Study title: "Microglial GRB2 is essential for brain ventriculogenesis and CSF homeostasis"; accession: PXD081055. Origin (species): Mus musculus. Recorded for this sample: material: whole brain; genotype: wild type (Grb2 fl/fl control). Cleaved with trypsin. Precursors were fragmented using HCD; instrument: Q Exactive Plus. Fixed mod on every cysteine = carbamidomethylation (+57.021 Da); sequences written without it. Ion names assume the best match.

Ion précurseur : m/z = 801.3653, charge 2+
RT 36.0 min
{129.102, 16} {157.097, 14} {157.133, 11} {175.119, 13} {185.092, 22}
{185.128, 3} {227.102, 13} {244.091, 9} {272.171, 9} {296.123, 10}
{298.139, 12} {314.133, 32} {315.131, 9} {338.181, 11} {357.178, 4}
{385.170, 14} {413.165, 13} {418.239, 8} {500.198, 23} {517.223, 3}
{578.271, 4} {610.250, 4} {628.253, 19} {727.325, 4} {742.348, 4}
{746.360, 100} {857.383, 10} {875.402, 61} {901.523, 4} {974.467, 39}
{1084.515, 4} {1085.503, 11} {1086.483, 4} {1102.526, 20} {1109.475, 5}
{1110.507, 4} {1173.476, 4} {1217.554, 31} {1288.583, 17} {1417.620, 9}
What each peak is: 175.119 (y1 +R), 418.239 (y4 +GVS), 578.271 (y5 +C), 746.360 (y7 +PA), 875.402 (y8 +E), 974.467 (y9 +V), 1102.526 (y10 +Q), 1217.554 (y11 +D), 1288.583 (y12 +A), 1417.620 (y13 +E), 185.092 (b2 +SP), 314.133 (b3 +E), 385.170 (b4 +A), 500.198 (b5 +D), 628.253 (b6 +Q), 727.325 (b7 +V), 857.383 (y8-H2O), 1084.515 (y10-H2O), 1085.503 (y10-NH3), 296.123 (b3-H2O), 610.250 (b6-H2O), 157.097 (a2), 357.178 (a4), 227.102 (int(PE)), 244.091 (int(DQ)), 298.139 (int(PEA)), 315.131 (int(ADQ)), 413.165 (int(PEAD))
Sequence: SPEADQVEPACGVSR
Assignment confidence: 99%
Modifications: only the fixed ones
Chemical formula: C64H104N20O26S
Theoretical neutral mass: 1600.7151 Da
Mass error: +0.6 ppm
Cleavages seen: 10 of 14
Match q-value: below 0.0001
Taxon: Mus musculus
Neutral mass: 1600.716 Da
Order taken from the database: S1-P2, P9-A10, G12-S14